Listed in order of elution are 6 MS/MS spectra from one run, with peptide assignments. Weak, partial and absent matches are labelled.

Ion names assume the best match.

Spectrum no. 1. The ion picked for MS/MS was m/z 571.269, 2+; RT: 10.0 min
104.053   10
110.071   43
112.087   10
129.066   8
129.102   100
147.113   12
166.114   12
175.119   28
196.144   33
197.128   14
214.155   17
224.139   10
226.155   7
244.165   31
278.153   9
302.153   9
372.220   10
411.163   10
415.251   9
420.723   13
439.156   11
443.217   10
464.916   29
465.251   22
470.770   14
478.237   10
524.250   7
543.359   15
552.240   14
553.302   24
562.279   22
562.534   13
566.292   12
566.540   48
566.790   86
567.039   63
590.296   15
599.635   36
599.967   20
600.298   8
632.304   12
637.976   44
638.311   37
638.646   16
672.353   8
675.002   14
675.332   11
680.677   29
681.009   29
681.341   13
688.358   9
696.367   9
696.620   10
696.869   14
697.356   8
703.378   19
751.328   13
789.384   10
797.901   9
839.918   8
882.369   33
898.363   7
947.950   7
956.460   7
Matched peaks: 129.102 y1-H2O, 110.071 immonium H, 244.165 y2, 703.378 y6, 590.296 y5, 552.240 b5, 420.723 y7++, 147.113 y1, 439.156 b4, 411.163 a4, 478.237 y8++, 104.053 immonium M, 226.155 y2-H2O, 898.363 b8
Candidate: GEDHIMNTPK
Assignment confidence: fairly confident
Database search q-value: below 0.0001
Protein's organism: Akkermansia muciniphila
Precursor neutral mass: 1140.523 Da

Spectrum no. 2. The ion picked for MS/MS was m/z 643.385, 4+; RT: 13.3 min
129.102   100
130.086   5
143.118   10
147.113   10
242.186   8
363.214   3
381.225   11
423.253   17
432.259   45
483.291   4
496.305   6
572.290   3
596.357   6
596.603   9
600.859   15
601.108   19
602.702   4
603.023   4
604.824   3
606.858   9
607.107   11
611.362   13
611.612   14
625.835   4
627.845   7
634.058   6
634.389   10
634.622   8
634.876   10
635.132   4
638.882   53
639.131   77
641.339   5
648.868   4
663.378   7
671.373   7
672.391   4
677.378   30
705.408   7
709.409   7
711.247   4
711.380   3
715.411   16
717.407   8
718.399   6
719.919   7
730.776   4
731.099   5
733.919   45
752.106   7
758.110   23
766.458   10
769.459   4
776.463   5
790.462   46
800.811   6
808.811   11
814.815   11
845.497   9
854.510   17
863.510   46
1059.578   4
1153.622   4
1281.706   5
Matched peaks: 129.102 y1-H2O, 639.131 parent-NH3++++, 638.882 parent-H2O++++, 863.510 y8, 790.462 b14++, 733.919 b13++, 432.259 y8++, 677.378 b12++, 758.110 y20+++, 601.108 y21++++ 13C, 423.253 y8-H2O++, 854.510 b15++, 715.411 y19+++, 600.859 y21++++, 808.811 b22+++, 381.225 y3, 634.389 y17+++ 13C, 766.458 y7, 147.113 y1, 143.118 a2, 845.497 y8-H2O, 242.186 internal-LK, 627.845 b11++, 671.373 b6, 800.811 y21+++, 496.305 y9++, 634.058 y17+++, 596.357 y16+++, 130.086 y1-NH3, 730.776 b20+++, 483.291 internal-PGTVK, 672.391 y18+++, 363.214 y3-H2O
Candidate: GLKKEDIERGQVIIKPGTVKPHK
Assignment confidence: confident
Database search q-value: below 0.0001
Protein's organism: Akkermansia muciniphila
Precursor neutral mass: 2569.511 Da

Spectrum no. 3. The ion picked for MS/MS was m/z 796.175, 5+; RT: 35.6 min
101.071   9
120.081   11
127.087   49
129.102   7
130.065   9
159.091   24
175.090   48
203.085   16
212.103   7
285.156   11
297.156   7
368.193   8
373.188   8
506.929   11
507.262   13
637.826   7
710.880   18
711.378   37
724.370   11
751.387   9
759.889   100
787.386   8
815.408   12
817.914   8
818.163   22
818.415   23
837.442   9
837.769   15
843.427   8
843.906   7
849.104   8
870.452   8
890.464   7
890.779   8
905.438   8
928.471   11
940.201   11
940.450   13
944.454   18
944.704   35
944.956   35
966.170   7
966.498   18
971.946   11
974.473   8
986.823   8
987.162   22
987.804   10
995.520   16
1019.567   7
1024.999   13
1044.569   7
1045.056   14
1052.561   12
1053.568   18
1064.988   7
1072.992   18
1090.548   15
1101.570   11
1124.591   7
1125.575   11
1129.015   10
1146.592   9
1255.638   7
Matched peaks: 759.889 y13++, 175.090 a2, 159.091 immonium W, 966.498 y9-NH3, 1072.992 b20++, 203.085 b2, 1024.999 y17++, 507.262 y13+++ 13C, 815.408 y14-NH3++, 724.370 y7-NH3, 120.081 immonium F, 506.929 y13+++, 101.071 immonium Q, 751.387 y13-NH3++, 1146.592 y10, 373.188 internal-QPF, 870.452 y8, 974.473 y16++, 637.826 y11++, 129.102 y1-H2O
Candidate: AMGTTNVDSSRFKDSMSITDWQPFQYLEQHGSKGK
Assignment confidence: tentative
Precursor neutral mass: 3975.839 Da

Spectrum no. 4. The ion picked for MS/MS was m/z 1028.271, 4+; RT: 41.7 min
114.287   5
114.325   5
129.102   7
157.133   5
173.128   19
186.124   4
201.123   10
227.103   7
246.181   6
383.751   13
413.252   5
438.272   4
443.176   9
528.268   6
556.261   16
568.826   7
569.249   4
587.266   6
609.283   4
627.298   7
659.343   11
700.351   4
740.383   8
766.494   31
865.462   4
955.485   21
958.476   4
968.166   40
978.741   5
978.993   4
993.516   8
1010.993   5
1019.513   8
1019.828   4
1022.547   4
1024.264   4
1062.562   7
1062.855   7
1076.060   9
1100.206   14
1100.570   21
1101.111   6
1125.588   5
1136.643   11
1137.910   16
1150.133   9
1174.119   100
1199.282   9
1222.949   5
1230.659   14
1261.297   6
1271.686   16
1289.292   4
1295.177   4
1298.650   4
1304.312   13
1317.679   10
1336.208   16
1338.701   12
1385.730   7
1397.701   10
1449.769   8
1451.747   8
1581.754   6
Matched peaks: 173.128 a2, 659.343 y12++, 1317.679 y12, 201.123 b2, 129.102 y1-H2O, 246.181 y2, 587.266 b6, 700.351 b7
Candidate: TVEDAAILLQAISGHDRKDSTSANCPVPDFEAALGRDVK
Assignment confidence: tentative
Precursor neutral mass: 4109.055 Da

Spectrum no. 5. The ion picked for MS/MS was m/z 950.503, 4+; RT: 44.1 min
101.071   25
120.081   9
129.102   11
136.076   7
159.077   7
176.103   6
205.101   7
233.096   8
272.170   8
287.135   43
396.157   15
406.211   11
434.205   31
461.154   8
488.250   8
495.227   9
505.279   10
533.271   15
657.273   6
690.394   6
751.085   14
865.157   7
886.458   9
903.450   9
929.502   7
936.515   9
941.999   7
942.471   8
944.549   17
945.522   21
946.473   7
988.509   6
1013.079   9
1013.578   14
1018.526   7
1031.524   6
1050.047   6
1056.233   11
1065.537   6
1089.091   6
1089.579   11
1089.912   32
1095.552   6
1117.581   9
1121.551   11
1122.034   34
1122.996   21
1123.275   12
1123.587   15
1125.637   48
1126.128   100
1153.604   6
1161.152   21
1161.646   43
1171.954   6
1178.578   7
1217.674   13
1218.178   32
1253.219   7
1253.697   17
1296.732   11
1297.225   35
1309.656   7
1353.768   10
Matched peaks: 1125.637 y19++, 287.135 b3, 1161.646 y20++ 13C, 1089.912 y29+++ 13C, 1218.178 y21++ 13C, 434.205 b4, 101.071 immonium Q, 1161.152 y20++, 944.549 y16++, 533.271 b5, 1013.578 y17++ 13C, 1217.674 y21++, 406.211 a4, 1296.732 y23++, 1089.579 y29+++, 1056.233 b29+++, 129.102 y1-H2O, 505.279 a5, 1013.079 y17++, 120.081 immonium F, 461.154 internal-TDED, 159.077 b2, 136.076 immonium Y, 1253.219 y22++, 1153.604 b22++
Candidate: TGQFVTDEDTLSALAPQHPIIADILAYRENMKLK
Assignment confidence: fairly confident
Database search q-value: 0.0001
Protein's organism: Akkermansia muciniphila
Precursor neutral mass: 3797.983 Da

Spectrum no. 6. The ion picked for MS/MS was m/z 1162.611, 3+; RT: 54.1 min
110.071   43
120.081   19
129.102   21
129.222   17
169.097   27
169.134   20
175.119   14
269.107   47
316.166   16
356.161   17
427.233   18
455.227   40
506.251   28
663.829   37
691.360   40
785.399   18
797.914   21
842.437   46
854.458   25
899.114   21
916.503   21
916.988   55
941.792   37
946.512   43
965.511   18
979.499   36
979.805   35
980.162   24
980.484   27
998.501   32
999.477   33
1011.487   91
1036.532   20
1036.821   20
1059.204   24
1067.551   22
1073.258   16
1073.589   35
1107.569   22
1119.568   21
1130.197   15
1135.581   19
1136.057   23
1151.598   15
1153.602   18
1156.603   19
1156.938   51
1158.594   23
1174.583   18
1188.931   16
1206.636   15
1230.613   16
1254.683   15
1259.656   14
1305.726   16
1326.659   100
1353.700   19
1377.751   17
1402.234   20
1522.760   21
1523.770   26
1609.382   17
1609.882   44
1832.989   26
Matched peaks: 1156.938 parent-NH3+++, 269.107 b2, 842.437 y7, 1609.882 y27++ 13C, 110.071 immonium H, 946.512 b16++, 979.499 y8, 1073.589 y27+++ 13C, 854.458 b14++, 1107.569 y9, 797.914 b13++, 120.081 immonium F, 1156.603 parent-H2O+++, 1353.700 b11, 1609.382 y27++, 1073.258 y27+++, 1206.636 y10, 175.119 y1
Candidate: MHPAVEQIRQYLQLIALQFVQHPEQAELR
Assignment confidence: fairly confident
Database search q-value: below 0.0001
Protein's organism: Akkermansia muciniphila
Precursor neutral mass: 3484.811 Da

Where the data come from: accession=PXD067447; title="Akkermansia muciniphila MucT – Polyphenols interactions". This one is from Akkermansia muciniphila ATCC BAA-835. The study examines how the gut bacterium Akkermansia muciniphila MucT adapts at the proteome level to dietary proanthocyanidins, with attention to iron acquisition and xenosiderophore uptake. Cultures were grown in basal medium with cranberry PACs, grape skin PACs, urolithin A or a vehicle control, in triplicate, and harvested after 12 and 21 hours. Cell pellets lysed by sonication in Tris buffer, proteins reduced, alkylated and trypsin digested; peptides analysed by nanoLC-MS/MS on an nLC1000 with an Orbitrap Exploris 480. The sample: strain: MucT (ATCC BAA-835); material: cells; medium: basal medium; treatment: vehicle control; time: 12 h. Digestion enzyme: trypsin. The fragmentation method was HCD, and the measurements were made on Orbitrap Exploris 480.